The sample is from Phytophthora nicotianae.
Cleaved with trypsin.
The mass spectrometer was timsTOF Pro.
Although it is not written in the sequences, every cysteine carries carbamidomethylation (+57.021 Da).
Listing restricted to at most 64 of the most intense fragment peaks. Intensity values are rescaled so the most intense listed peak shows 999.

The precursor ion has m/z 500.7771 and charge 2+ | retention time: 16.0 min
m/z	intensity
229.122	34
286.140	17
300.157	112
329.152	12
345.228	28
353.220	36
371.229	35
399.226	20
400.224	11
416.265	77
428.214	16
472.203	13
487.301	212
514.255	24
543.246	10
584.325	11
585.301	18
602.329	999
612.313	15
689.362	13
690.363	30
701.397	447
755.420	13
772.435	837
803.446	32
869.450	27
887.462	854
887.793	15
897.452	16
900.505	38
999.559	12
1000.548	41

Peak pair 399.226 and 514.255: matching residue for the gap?
The step is 115.029; aspartate (D) has residue mass 115.027 and matches it.

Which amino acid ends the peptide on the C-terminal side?
Residue: arginine (R).

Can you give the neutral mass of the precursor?
In daltons, 999.540, from (m/z − 1.00728) × 2.

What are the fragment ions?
{"b2": 229.12, "int(DAV)": 286.14, "b3": 300.16, "y3": 345.23, "a4": 371.23, "b4": 399.23, "y4": 416.27, "y5": 487.30, "b5": 514.26, "y6-NH3": 585.30, "y6": 602.33, "y7": 701.40, "y8": 772.44, "y9-H2O": 869.45, "y9": 887.46, "precursor": 1000.55}

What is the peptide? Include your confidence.
IDAVDAAAVR
Match confidence: confident
Could also be: none found

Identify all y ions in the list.
y3, y4, y5, y6, y7, y8 and y9.

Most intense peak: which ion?
Peak m/z 602.329 -> y6: the last 6 residues (DAAAVR), charge 1+.

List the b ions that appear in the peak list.
b2, b3, b4 and b5.